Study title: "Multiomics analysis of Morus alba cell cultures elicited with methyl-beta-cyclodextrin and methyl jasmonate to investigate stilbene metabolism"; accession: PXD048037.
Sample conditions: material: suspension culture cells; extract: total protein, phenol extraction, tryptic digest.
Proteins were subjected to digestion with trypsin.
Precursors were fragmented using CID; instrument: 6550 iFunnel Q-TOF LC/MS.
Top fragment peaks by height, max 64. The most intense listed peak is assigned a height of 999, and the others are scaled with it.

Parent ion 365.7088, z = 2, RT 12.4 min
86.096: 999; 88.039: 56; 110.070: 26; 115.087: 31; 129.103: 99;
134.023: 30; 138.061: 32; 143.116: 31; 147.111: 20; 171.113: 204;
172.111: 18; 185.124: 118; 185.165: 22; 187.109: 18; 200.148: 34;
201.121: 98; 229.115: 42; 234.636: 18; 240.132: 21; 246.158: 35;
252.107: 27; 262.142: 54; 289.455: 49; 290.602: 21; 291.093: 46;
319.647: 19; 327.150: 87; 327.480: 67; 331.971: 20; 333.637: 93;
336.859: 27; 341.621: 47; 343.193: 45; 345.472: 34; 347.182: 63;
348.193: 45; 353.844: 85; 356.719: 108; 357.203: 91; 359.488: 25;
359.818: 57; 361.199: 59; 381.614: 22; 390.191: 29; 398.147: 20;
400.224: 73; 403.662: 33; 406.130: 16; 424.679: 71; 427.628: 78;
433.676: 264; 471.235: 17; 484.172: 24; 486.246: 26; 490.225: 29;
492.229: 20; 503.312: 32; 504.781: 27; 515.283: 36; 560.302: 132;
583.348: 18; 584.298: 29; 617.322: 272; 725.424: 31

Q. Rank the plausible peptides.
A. LGGIQDK (90%)

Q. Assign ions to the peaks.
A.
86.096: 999 [immonium L/I]; 88.039: 56 [immonium D]; 110.070: 26 [none]; 115.087: 31 [none]; 129.103: 99 [y1-18];
134.023: 30 [none]; 138.061: 32 [none]; 143.116: 31 [a2]; 147.111: 20 [y1]; 171.113: 204 [b2];
172.111: 18 [none]; 185.124: 118 [none]; 185.165: 22 [none]; 187.109: 18 [none]; 200.148: 34 [none];
201.121: 98 [none]; 229.115: 42 [none]; 234.636: 18 [none]; 240.132: 21 [none]; 246.158: 35 [none];
252.107: 27 [none]; 262.142: 54 [y2]; 289.455: 49 [none]; 290.602: 21 [none]; 291.093: 46 [none];
319.647: 19 [none]; 327.150: 87 [none]; 327.480: 67 [none]; 331.971: 20 [none]; 333.637: 93 [none];
336.859: 27 [none]; 341.621: 47 [none]; 343.193: 45 [none]; 345.472: 34 [none]; 347.182: 63 [none];
348.193: 45 [none]; 353.844: 85 [none]; 356.719: 108 [none]; 357.203: 91 [none]; 359.488: 25 [none];
359.818: 57 [none]; 361.199: 59 [none]; 381.614: 22 [none]; 390.191: 29 [y3]; 398.147: 20 [none];
400.224: 73 [none]; 403.662: 33 [none]; 406.130: 16 [none]; 424.679: 71 [none]; 427.628: 78 [none];
433.676: 264 [none]; 471.235: 17 [none]; 484.172: 24 [none]; 486.246: 26 [y4-17]; 490.225: 29 [none];
492.229: 20 [none]; 503.312: 32 [none]; 504.781: 27 [none]; 515.283: 36 [none]; 560.302: 132 [y5];
583.348: 18 [none]; 584.298: 29 [b6]; 617.322: 272 [y6]; 725.424: 31 [none]